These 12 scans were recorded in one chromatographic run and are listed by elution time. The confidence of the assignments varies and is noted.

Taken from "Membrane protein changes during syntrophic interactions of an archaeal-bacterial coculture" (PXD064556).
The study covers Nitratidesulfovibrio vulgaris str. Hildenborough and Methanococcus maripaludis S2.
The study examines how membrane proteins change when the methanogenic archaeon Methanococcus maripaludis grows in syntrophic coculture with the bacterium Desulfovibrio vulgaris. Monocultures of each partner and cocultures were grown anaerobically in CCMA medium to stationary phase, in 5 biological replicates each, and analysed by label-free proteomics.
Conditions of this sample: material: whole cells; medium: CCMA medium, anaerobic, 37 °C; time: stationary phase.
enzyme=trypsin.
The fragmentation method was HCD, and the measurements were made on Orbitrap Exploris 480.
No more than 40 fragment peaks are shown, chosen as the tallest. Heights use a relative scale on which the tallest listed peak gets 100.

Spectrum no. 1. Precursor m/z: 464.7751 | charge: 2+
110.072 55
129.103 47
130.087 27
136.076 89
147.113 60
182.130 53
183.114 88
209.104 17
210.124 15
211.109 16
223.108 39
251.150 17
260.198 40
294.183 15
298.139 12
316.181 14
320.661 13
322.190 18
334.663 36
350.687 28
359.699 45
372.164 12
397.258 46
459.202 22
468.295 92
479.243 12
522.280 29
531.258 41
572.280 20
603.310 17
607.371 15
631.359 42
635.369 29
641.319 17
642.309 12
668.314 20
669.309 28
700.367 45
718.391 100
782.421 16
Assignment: IRDHLFK (50%); else none of these (50%)
Fragment matches:
  147.113 y1
  110.072 immonium H
  129.103 y1-H2O
  522.280 b4
  635.369 b5
  130.087 y1-NH3
  607.371 a5
  294.183 y2

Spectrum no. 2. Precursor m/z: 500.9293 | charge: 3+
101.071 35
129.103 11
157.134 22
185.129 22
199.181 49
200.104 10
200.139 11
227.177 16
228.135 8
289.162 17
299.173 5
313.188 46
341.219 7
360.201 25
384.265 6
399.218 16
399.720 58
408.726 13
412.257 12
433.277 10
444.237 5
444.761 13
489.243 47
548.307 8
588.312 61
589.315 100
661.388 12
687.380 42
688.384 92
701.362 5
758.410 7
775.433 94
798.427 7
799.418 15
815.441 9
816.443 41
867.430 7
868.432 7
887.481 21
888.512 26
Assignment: unidentified
Seems to contain ions of: LAQVVEAGGR, charge 2, m/z 500.29; its peaks: b2 185.129, y3 289.162, b3 313.188, y4 360.201, b4 412.257, y5 489.243, y6 588.312, y7 687.380, y8 815.441

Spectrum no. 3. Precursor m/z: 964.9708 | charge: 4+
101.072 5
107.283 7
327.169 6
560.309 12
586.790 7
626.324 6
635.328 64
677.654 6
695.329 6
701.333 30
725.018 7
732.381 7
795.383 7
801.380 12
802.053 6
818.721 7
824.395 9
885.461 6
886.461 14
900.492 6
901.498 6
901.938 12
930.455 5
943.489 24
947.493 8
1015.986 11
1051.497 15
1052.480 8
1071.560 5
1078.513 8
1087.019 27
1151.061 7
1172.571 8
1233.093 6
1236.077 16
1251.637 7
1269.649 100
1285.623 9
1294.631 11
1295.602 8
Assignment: no peptide assigned

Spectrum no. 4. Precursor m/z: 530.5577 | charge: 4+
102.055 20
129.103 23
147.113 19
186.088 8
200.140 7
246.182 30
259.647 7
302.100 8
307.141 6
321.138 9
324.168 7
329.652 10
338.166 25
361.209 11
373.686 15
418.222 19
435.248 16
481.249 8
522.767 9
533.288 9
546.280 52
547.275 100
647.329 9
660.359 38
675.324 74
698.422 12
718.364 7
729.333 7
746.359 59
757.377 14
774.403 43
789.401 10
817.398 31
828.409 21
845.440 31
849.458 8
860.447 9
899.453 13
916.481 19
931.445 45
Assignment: TRIVLDLDKGPDGHEVVKK (60%); else none of these (40%)
Fragment matches:
  129.103 y1-H2O
  102.055 immonium E
  147.113 y1
  698.422 b6
  533.288 y10++
Probably co-isolated: RFNQEAANLGEDVK, charge 3, m/z 530.94; its peaks: y2 246.182, y3 361.209, b3 418.222, b4 546.280, y5 547.275, y6 660.359, b5 675.324, b6 746.359, y7 774.403, b7 817.398, y8 845.440

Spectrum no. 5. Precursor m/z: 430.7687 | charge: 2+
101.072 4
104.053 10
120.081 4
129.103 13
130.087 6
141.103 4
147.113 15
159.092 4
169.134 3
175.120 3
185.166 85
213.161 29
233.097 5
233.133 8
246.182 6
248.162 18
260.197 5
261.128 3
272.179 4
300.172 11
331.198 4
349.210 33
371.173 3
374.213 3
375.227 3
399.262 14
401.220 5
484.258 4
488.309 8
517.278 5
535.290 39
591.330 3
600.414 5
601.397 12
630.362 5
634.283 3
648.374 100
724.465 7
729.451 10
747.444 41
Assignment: IVIWTTK (95%)
Mass error: +7.1 ppm
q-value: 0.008
From protein: Methyltransferase, putative (DVU_1531, Q72BV3)
Residues: 181-187
Taxon: Nitratidesulfovibrio vulgaris
Stretches of unproven order: none
Fragment matches:
  648.374 y5
  185.166 a2
  747.444 y6
  535.290 y4
  349.210 y3
  213.161 b2
  248.162 y2
  147.113 y1
  129.103 y1-H2O
  300.172 internal-IW
  130.087 y1-NH3
  630.362 y5-H2O
  401.220 internal-IWT
  517.278 y4-H2O
  159.092 immonium W
  272.179 internal-IW-CO
  331.198 y3-H2O

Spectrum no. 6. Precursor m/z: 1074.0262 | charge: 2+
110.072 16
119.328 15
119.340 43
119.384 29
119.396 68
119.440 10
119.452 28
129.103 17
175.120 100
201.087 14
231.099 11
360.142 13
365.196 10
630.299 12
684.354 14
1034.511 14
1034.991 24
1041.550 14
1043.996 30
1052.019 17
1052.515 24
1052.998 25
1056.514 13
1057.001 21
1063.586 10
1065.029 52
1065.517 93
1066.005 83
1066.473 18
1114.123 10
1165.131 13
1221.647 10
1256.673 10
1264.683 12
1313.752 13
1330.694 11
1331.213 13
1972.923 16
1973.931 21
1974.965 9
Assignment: unassigned

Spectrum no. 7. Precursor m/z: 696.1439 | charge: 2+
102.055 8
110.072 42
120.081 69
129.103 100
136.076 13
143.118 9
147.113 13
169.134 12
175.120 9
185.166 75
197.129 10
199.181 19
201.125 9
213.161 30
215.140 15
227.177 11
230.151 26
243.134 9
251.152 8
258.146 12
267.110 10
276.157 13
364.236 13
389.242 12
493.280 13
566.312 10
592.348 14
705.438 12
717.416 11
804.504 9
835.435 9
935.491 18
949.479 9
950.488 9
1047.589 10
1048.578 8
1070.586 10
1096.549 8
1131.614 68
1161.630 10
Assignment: no peptide assigned
Seems to contain ions of: LVLLHEVGADNFITKPVSMNTLIEK, charge 4, m/z 696.14; its peaks: y1 147.113, b2 213.161, y2 276.157, y3 389.242, y6 717.416, y8 935.491, b10 1047.589, y10 1131.614, b11 1161.630

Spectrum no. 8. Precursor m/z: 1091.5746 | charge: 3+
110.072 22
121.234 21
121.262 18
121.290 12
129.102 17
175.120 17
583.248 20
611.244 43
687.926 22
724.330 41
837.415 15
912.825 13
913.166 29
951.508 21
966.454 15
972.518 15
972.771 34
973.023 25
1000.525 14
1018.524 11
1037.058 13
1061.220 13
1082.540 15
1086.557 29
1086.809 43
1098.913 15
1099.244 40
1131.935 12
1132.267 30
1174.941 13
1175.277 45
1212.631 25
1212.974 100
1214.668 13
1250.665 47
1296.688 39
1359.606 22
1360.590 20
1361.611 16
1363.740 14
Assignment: no reliable match

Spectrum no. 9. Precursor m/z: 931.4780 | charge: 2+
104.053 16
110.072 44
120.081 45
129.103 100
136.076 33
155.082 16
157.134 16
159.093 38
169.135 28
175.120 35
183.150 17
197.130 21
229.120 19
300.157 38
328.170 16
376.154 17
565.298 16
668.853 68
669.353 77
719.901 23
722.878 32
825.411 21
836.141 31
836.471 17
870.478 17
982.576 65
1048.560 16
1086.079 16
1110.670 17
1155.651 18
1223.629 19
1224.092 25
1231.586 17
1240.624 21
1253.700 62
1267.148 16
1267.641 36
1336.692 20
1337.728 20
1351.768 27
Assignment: unassigned

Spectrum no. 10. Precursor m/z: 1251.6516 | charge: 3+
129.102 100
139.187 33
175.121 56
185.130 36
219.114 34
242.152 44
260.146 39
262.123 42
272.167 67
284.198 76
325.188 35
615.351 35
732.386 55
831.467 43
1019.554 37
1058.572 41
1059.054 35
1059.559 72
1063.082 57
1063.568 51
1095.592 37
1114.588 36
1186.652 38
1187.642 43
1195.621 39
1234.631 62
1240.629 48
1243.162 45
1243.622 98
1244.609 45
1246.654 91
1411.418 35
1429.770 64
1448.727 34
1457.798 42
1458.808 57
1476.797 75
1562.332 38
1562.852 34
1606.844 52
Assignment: unidentified

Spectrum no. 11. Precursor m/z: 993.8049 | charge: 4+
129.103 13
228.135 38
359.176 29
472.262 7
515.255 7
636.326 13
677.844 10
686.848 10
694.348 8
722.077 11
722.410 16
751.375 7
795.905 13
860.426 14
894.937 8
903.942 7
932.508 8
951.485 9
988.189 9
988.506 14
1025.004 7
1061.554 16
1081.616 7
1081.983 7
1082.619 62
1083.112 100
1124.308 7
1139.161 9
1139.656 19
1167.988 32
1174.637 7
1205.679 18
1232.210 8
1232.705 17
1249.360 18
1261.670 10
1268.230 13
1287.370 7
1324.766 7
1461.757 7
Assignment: unidentified
Seems to contain ions of: RPEPDVPHTLETFAESIEDLTDSIIR, charge 3, m/z 994.17; its peaks: b6 694.348, y8 932.508, y9 1061.554, y10 1174.637, y11 1261.670

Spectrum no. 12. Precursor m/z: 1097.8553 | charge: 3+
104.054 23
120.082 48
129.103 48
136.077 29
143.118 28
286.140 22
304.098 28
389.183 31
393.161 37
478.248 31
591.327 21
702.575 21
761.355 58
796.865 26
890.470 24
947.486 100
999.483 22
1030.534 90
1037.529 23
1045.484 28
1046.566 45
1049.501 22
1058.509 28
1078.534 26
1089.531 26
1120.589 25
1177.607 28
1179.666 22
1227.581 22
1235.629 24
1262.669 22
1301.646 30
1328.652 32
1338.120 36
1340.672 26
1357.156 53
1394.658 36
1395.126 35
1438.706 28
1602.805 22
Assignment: not identified